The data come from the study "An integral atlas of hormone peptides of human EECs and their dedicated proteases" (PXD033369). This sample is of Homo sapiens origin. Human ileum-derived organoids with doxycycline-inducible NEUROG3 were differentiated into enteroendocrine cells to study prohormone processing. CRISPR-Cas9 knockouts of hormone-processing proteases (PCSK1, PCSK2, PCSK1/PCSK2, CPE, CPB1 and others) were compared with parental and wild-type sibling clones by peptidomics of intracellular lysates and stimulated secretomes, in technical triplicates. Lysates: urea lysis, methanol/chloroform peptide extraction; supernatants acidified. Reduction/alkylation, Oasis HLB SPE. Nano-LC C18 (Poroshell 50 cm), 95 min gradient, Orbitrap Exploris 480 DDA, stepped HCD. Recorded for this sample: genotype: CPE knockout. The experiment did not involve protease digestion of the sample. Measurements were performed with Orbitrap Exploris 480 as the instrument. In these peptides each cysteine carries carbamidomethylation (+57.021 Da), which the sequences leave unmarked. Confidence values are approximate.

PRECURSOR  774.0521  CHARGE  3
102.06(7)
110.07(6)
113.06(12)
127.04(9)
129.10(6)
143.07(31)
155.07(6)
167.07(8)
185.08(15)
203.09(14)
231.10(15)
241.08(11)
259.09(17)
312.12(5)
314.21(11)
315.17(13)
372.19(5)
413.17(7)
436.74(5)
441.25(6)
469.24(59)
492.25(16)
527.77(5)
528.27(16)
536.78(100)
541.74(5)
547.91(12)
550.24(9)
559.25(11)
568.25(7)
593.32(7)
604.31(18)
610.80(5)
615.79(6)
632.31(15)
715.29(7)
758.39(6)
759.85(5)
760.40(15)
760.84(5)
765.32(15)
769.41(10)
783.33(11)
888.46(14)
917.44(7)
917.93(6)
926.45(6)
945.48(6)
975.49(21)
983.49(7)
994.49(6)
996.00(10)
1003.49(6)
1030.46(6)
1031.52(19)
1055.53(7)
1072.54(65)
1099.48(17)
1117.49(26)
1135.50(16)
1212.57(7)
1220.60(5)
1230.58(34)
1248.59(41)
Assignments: 536.78: y10++; 1072.54: y10; 469.24: y5; 1248.59: b12; 1230.58: b12-H2O; 1117.49: b11-H2O; 975.49: y9; 1031.52: y20++; 604.31: PSQKY internal; 259.09: b2; 528.27: y10-NH3++; 1135.50: b11; 765.32: b7-H2O; 760.40: y7; 231.10: a2; 632.31: y6; 888.46: y8; 315.17: y3; 241.08: b2-H2O; 783.33: b7; 559.25: b11-H2O++; 769.41: y15++; 996.00: y19++; 1055.53: y10-NH3; 593.32: y11++; 917.44: b17-H2O++; 102.06: a1; 568.25: b11++; 413.17: b4-H2O; 1030.46: b10-H2O; 441.25: PSQK internal; 926.45: b17++; 945.48: y18++; 615.79: b12-H2O++; 1003.49: b19++; 110.07: H immonium; 917.93: b17-NH3++; 994.49: b19-H2O++; 312.12: b3-H2O; 372.19: y4; 527.77: y10-H2O++
Ranking:
#1 EEATNTHPPASLPSQKYPGPQA [probable]
PTMs: none; Molecular formula: C101H154N28O35; Monoisotopic mass: 2319.1131 Da; Precursor error: +9.2 ppm; Share of listed intensity explained: 75%; Cleavages seen: 13 of 21; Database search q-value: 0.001; Protein match: Chromogranin-A (CHGA, P10645); Taxon: Homo sapiens; Observed mass: 2319.134 Da